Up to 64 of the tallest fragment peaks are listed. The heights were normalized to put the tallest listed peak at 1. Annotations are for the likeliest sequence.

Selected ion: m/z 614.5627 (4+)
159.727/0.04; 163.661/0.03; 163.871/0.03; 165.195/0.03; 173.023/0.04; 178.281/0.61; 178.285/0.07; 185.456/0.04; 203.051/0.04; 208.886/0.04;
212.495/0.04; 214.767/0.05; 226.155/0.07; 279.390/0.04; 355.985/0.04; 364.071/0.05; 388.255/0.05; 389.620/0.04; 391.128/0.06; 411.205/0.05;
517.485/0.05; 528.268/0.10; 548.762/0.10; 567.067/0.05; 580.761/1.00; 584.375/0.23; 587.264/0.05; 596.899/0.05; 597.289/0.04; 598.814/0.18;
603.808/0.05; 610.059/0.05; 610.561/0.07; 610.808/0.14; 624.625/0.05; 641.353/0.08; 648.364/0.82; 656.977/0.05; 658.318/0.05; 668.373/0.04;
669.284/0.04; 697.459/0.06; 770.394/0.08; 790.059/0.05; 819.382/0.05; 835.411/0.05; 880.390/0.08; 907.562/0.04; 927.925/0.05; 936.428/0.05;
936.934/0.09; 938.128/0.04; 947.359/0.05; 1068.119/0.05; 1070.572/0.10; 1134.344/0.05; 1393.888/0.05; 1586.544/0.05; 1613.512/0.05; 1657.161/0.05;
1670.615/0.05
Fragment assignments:
| m/z | ion |
|---|---|
| 388.255 | y3 |
| 584.375 | y5 |
| 697.459 | y6 |
| 1070.572 | y9 |
| 648.364 | y11²⁺ |
| 528.268 | b4 |
| 641.353 | b5 |
| 770.394 | b6 |
| 580.761 | b9²⁺ |
| 936.428 | b15²⁺ |
| 624.625 | b15³⁺ |
| 656.977 | b16³⁺ |
| 927.925 | b15-NH3²⁺ |
| 610.059 | precursor-H2O⁴⁺ |
| 226.155 | internal PK |
| 391.128 | internal QM(ox)D |
| 936.934 | b15²⁺+i |
ID: RYAHLEQM(ox)DPKEEDIPVLQK (prob. 0.90)
Modifications: oxidation on M8; Chemical formula: C107H171N29O35S; Precursor mass error: +0.2 ppm; Explained intensity: 50%; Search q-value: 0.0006; Protein's organism: Bacillus subtilis

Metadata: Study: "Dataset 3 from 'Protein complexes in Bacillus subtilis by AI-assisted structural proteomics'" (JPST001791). Species of origin: Bacillus subtilis subsp. subtilis str. 168. Conditions of this sample: strain: 168; material: cells, soluble proteome; treatment: in-cell crosslinking with DSSO; extract: crosslinked peptides enriched by cation exchange and size exclusion chromatography. Protein digestion was performed with trypsin. Acquired on Orbitrap Fusion Lumos.